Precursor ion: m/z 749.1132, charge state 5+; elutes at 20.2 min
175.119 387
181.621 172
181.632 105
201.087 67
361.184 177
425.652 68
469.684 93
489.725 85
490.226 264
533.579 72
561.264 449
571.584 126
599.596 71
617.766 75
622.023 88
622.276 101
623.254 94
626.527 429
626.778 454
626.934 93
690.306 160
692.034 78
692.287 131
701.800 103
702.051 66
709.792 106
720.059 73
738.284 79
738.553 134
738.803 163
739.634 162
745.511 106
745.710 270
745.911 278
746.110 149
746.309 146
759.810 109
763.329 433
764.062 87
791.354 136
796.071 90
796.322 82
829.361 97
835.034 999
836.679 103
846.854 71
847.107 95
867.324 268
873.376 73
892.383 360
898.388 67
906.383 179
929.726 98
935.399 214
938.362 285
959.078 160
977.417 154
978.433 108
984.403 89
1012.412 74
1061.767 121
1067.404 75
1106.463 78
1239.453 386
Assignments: 175.12: y1+ +R | 361.18: y3+ +AD | 490.23: y4+ +E | 561.26: y5+ +A | 690.31: y6+ +E | 791.35: y7+ +T | 906.38: y8+ +D | 977.42: y9+ +A | 1106.46: y10+ +E | 617.77: y11++ +Q | 763.33: y14++ +PGH | 626.93: y17+++ +SHE | 835.03: y23+++ | 873.38: y24+++ +D | 892.38: y25+++ +G | 935.40: y26+++ +E | 959.08: y27+++ +A | 623.25: b5+ | 738.28: b6+ +D | 867.32: b7+ +E | 938.36: b8+ +A | 469.68: b8++ | 1067.40: b9+ +E | 1239.45: b11+ +GD | 739.63: b20+++ | 836.68: b23+++ +PGH | 984.40: b27+++ | 425.65: b7-NH3++ | 745.51: p-H2O^5 | 745.71: p-NH3^5 | 201.09: internal-EA | 745.91: p-NH3^5 13C | 746.11: p-NH3^5 13C2 | 746.31: p-NH3^5 13C3
What it could be:
* DNQHQDEAEGDPGNRAESHEPGHQEADTEAEADR (99%)
Formula: C146H217N51O66 | Mass error: +2.8 ppm | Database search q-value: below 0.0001 | Organism: Cricetulus griseus | Neutral mass: 3740.530 Da | Order not fixed by the main ion series: D1-Q5, P12-E17, S18-E20, P21-H23, A32-D33

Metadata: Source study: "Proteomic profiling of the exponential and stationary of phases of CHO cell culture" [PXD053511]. Origin (species): Cricetulus griseus. Recorded for this sample: strain: CHO-K1GS (non-antibody producing); material: cell pellet; medium: CD FortiCHO with 4 mM L-glutamine; treatment: cycloheximide before harvest; dose: 100 µg/ml for 5 min; time: 96 h (exponential phase). The protease here was trypsin. Instrument: Orbitrap Eclipse, HCD.